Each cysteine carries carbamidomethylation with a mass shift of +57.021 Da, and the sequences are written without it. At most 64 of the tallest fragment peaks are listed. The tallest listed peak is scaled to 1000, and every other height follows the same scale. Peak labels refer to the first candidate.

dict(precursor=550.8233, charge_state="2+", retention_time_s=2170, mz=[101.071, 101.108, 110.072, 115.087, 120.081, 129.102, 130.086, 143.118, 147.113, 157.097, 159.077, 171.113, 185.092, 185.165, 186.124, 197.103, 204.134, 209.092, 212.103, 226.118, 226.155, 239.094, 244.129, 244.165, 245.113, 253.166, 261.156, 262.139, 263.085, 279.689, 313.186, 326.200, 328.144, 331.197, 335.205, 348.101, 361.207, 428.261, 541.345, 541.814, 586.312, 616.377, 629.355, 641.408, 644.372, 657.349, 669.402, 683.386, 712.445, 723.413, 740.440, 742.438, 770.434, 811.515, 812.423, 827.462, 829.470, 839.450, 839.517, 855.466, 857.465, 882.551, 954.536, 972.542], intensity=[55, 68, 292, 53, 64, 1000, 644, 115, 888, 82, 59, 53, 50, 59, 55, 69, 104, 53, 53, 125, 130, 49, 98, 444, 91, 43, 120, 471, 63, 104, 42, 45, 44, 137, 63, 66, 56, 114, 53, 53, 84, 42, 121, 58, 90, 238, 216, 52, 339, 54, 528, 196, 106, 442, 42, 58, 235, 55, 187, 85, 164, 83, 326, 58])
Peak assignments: 147.113 -> y1; 262.139 -> y2; 361.207 -> y3; 159.077 -> b2; 428.261 -> b4; 541.345 -> b5; 669.402 -> b6; 335.205 -> b6++; 740.440 -> b7; 954.536 -> b9; 129.102 -> y1-H2O; 130.086 -> y1-NH3; 244.129 -> y2-H2O; 245.113 -> y2-NH3; 326.200 -> b6-H2O++; 723.413 -> b7-NH3; 244.165 -> a3; 641.408 -> a6; 712.445 -> a7; 541.814 -> precursor-H2O++; 143.118 -> internal-GL-CO; 171.113 -> internal-GL; 313.186 -> internal-LQA; 101.071 -> immonium Q; 101.108 -> immonium K
Sequence: TGLRLQAVDK
Confidence: very strong, 99%
Chemical formula: C47H85N15O15
Matched intensity: 59%
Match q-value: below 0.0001
From protein: Syntenin-2 (Sdcbp2, Q99JZ0)
Protein positions: 119-128
Measured neutral mass: 1099.632 Da

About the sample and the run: The specimen is from Mus musculus. Conditions of this sample: fraction: SAX fraction pH 11. Digestion enzyme: trypsin. Precursors were fragmented using HCD.